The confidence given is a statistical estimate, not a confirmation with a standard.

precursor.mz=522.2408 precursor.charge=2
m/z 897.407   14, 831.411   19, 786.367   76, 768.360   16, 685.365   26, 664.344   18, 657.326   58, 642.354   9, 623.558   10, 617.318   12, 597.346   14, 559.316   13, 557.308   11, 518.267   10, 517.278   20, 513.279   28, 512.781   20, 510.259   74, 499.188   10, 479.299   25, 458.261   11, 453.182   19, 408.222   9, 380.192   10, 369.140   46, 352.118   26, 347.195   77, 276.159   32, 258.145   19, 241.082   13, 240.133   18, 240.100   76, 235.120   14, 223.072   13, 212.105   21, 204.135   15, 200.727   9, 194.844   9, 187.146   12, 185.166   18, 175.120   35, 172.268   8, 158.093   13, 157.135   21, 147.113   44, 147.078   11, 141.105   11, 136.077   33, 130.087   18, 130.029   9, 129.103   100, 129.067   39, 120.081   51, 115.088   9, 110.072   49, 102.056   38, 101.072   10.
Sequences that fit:
  EQEFYAEK - confident, 99%
Modified residues: none | Molecular formula: C47H66N10O17 | Mass error: +6.0 ppm | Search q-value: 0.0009 | Observed mass: 1042.467 Da | Order taken from the database: E1-Q2
Identified fragments:
* 101.07 = immonium Q
* 102.06 = a1
* 120.08 = immonium F
* 129.10 = y1-H2O
* 130.09 = y1-NH3
* 136.08 = immonium Y
* 147.11 = y1
* 240.10 = b2-H2O
* 241.08 = b2-NH3
* 258.15 = y2-H2O
* 276.16 = y2
* 347.20 = y3
* 369.14 = b3-H2O
* 510.26 = y4
* 657.33 = y5
* 768.36 = y6-H2O
* 786.37 = y6
* 897.41 = y7-NH3

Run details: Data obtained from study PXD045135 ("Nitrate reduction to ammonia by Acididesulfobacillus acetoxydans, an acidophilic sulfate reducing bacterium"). Organism: Acididesulfobacillus acetoxydans. Conditions of this sample: strain: DSM 29876; material: cells; medium: anoxic basal medium with glycerol and yeast extract; time: mid-exponential phase; treatment: sulfate as electron acceptor (20 mM sulfate). The digesting enzyme was trypsin. Data were collected with HCD fragmentation on Orbitrap Exploris 480.